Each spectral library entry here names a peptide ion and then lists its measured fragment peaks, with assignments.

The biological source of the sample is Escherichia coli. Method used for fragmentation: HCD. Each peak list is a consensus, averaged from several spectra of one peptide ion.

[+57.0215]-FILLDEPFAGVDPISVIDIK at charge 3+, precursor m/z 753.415
157.098 11 internal-GV
177.104 61 a1
183.151 24 internal-PI-CO
187.110 9 internal-SV
199.181 7
211.145 12 internal-PI
213.090 9 internal-DP
217.135 23 internal-PF-CO
228.136 11 internal-AGV
229.120 7 internal-LD
245.080 10 internal-DE
245.130 12 internal-PF
245.167 10
260.199 33 y2
290.189 100 a2
298.177 9 internal-PIS
302.776 7
316.168 12 internal-PFA
318.184 70 b2
343.164 11 internal-AGVD
375.228 15 y3
379.237 13
395.193 9
415.220 11 internal-SVID
431.269 76 b3
471.247 14 internal-LLDE
488.312 21 y4
494.264 17
544.352 24 b4
587.285 12 internal-PFAGVD
625.358 26 internal-PISVID
659.381 34 b5
674.414 37 y6
771.401 11
787.497 11 y7
788.420 42 b6
884.556 66 y8
886.529 9
999.577 43 y9
1155.670 20 y11
Probability correct: 99%

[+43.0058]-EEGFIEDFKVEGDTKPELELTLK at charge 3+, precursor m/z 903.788
201.124 7 internal-VE-CO
215.140 5 internal-LT
227.104 6 internal-PE
229.119 8 internal-VE
229.156 8 y4-NH3²⁺
230.150 9 internal-TK
241.083 6
243.135 6 internal-IE
260.198 9 y2
276.172 6 internal-FK
302.099 23 b2
334.141 7 internal-EGF
342.204 13
359.121 83 b3
361.246 10 y3
383.230 21
413.241 23
417.179 5
469.230 7 internal-PELE
471.780 12 y8²⁺
474.330 10 y4
478.192 6 a4
489.164 5
506.190 22 b4
526.327 8
582.320 5 internal-PELEL
586.350 8 y10²⁺
619.301 7 b10²⁺
627.356 7
665.354 5
716.459 7 y6
732.401 6
735.398 7
786.435 6 y14²⁺
803.437 8 y21³⁺
803.760 9 y21³⁺ isotope
840.776 7
846.446 6 y22³⁺
850.492 7 y15²⁺
850.981 9 y15²⁺ isotope
883.457 6
924.019 17 y16²⁺
942.554 100 y8
981.532 15 y17²⁺
1020.513 6
1037.048 8 y18-H2O²⁺
1046.050 30 y18²⁺
1065.534 5
1070.642 6 y9
1102.596 31 y19²⁺
1104.474 8
1149.547 8
1168.466 17
1171.703 11 y10
1176.135 6 y20²⁺
1176.622 12 y20²⁺ isotope
1204.643 16 y21²⁺
1217.572 6
1262.634 6
1269.168 8 y22²⁺
1281.561 14
1343.753 16 y12
1472.786 16 y13
1571.860 13 y14
Probability correct: 99%

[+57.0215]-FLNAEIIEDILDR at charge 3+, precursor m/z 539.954
112.088 3 immonium R-NH3
116.072 4
120.082 5 immonium F
130.051 4
132.082 11
136.077 5
158.094 11 y1-NH3
169.061 4
175.120 85 y1
177.104 100 a1
186.089 22 internal-NA
199.182 9 internal-II-CO
201.125 13 internal-DI-CO
215.141 13 internal-EI-CO
227.067 9 internal-ED-H2O
227.177 4 internal-II
228.136 3 internal-LN
229.120 10 internal-DI
243.136 10 internal-EI
245.079 9 internal-ED
245.167 4
273.121 13 y2-NH3
273.156 3
290.148 30 y2
290.188 74 a2
302.801 4
315.133 26 internal-NAE
318.184 36 b2
358.164 15 internal-IED
386.207 10 y3-NH3
403.233 60 y3
410.207 3
428.217 14 internal-LNAE
432.227 50 b3
438.202 3
456.212 3
458.243 4
503.266 52 b4
516.318 66 y4
587.287 8
604.314 13 a5
615.282 15 b5-NH3
631.346 86 y5
632.309 89 b5
728.369 8 b6-NH3
742.379 23 y6-H2O
745.392 16 b6
760.390 99 y6
873.475 26 y7
Probability correct: 99%

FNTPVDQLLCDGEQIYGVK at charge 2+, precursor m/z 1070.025
147.113 28 y1
169.097 13
169.133 47 internal-PV-CO
171.113 10 internal-TP-CO
175.119 21
183.149 9
197.128 37 internal-PV
199.108 9 internal-TP
201.123 13
215.139 16
216.098 15 internal-NT
217.098 14 internal-LC
228.134 11
244.092 23 internal-DQ
244.129 51
245.093 15 b2-NH3
262.118 81 b2
280.165 17
303.203 40 y3
312.155 67 internal-PVD
329.182 19
343.161 14 internal-VDQ
357.176 17 internal-DQL
363.166 27 b3
413.204 11 internal-TPVD
440.212 54 internal-PVDQ
466.266 89 y4
541.271 12 b5-H2O
553.297 30 internal-PVDQL
579.349 27 y5
707.409 16 y6
888.946 25 y16²⁺
893.474 64 y8
1008.501 39 y9
1111.509 100 y10
1224.593 94 y11
1321.655 34
1337.682 52 y12
1448.725 21
1580.763 40 y14
1776.884 31 y16
Probability correct: 99%

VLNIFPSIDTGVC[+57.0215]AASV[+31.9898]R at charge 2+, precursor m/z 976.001
136.076 3
151.618 3
175.119 6 y1
183.113 2
183.149 2
185.092 2 internal-PS
185.165 8 a2
197.129 2
200.140 13
211.144 3
213.160 13 b2
215.139 3
226.119 2
227.103 2
229.156 4
230.114 3 internal-AAS
233.128 3
244.130 3
245.130 2 internal-FP
247.145 3
261.124 7
261.159 3 internal-IF
282.181 2
284.123 2
315.207 2
327.203 48 b3
341.147 5
341.219 7 internal-LNI
344.183 8
360.229 3
369.215 2
375.203 8 y3-H2O
376.192 3 y3-NH3
381.250 2
383.230 3
395.267 2
412.292 11 a4
413.204 3 internal-PSID
429.251 6
440.289 10 b4
474.272 8
488.181 3
488.288 2 internal-LNIF
542.338 4
559.362 3 a5
570.331 3 b5-NH3
587.357 4 b5
588.298 3
659.349 8
682.820 6 y13²⁺
695.295 4 y6
756.352 5 y14²⁺
851.387 5 y8
952.434 17 y9
1067.462 13 y10
1180.551 4 y11
1241.646 3
1267.580 8 y12
1275.643 2
1346.625 3 y13-H2O
1347.616 4 y13-NH3
1364.632 100 y13
1511.701 25 y14
1624.792 3 y15
Probability correct: 99%